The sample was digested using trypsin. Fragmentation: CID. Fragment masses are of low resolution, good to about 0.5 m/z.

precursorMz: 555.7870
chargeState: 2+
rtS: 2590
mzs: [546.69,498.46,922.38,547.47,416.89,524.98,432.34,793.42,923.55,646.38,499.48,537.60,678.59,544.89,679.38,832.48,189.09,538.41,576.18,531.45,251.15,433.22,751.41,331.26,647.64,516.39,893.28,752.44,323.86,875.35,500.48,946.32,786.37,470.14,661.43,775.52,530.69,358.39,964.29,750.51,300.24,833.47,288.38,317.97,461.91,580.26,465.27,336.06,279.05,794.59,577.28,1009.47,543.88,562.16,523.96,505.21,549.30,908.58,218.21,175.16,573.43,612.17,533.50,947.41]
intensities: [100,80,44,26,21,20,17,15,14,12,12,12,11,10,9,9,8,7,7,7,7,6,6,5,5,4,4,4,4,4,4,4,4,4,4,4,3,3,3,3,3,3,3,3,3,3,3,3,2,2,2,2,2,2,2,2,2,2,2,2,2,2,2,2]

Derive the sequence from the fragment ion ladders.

Precursor: m/z 555.7870; charge: 2+; neutral mass: 1109.559 Da.

Reading from the C-terminal end, the y series starts at water plus a proton (19.018):
y2 218.21: +199.19 = a gap (could be A + K/Q, in either order)
y3 331.26: +113.05 = L/I
y4 432.34: +101.08 = T
y5 531.45: +99.11 = V
y6 678.59: +147.14 = F
y7 793.42: +114.83 = D
y8 922.38: +128.96 = E
From: last y ion; to: whole peptide (MH+); difference: 188.19 = a gap (could be G + M, or S + T, in either order)

Starting from a proton (1.007), the b series reads from the N-terminus:
b2 189.09: +188.08 = a gap (could be G + M, or S + T, in either order)
b4 433.22: +244.13 = a gap (could be D + E, or F + P, or L/I + M, or M(+15.99) + P, in either order)
b5 580.26: +147.04 = F
b6 679.38: +99.12 = V

Combined: <188.08>EDFVTL<199.19>. These steps give only the mass of each gap. L is written for L/I.

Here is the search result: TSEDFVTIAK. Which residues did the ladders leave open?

Gap 188.08 -> TS (188.080)
Gap 199.19 -> AK (199.132)
The peptide's calculated mass is 1109.560 Da.

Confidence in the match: secure, 99%
Labelled peaks:
* 189.09 = b2
* 218.21 = y2
* 300.24 = b3-H2O
* 331.26 = y3
* 432.34 = y4
* 433.22 = b4
* 461.91 = y8++
* 531.45 = y5
* 546.69 = precursor-H2O++
* 580.26 = b5
* 678.59 = y6
* 679.38 = b6
* 775.52 = y7-H2O
* 793.42 = y7
* 794.59 = y7 M+1
* 922.38 = y8
* 923.55 = y8 M+1